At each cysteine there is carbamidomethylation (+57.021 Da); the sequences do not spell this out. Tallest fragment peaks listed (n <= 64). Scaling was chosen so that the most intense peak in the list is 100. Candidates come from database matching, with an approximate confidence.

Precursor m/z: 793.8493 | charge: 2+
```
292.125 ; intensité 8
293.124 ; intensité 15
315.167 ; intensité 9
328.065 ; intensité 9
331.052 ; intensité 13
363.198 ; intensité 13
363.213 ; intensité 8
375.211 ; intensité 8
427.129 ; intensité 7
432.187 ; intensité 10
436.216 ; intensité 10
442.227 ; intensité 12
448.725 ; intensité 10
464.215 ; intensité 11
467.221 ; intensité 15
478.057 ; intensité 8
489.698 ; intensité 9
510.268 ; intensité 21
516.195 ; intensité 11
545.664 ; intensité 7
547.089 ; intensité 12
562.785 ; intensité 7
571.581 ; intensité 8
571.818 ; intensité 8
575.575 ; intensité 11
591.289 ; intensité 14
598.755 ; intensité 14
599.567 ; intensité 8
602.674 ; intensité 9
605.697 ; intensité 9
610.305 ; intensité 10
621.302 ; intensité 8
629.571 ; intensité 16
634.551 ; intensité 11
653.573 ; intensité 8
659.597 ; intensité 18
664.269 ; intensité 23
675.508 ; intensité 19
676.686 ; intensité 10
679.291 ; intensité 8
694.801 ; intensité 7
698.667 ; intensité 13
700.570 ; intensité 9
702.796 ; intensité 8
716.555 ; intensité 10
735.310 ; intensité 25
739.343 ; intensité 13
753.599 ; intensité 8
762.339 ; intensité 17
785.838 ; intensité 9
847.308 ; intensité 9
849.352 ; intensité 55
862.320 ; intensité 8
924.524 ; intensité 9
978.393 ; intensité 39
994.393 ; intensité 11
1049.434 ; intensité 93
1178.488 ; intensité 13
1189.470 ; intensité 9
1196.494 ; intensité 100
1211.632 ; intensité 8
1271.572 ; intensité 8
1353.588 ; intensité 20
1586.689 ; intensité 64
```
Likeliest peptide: YAGVFAENAEDSEGK (99%)
Share of listed intensity explained: 46% | Protein match: C1GALT1-specific chaperone 1 (C1GALT1C1, Q3SX46) | Residues the ladder does not order: Y1-G3, E10-K15
What each peak is:
y(6): 664.27
y(7): 735.31
y(8): 849.35
y(9): 978.39
y(9)++: 489.70
y(10): 1049.43
y(11): 1196.49
y(11)++: 598.76
b(3): 292.13
y(3)-H2O: 315.17
y(11)-H2O: 1178.49
b(6)-H2O: 591.29
prec: 1586.69

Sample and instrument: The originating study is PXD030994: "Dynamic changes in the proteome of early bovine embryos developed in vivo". The sample was prepared from Bos taurus. Sample details: strain: Holstein (donor dams); material: pooled embryos; setting: developed in vivo; time: 8-12 cell stage. The digest was prepared with trypsin. Instrument = timsTOF Pro.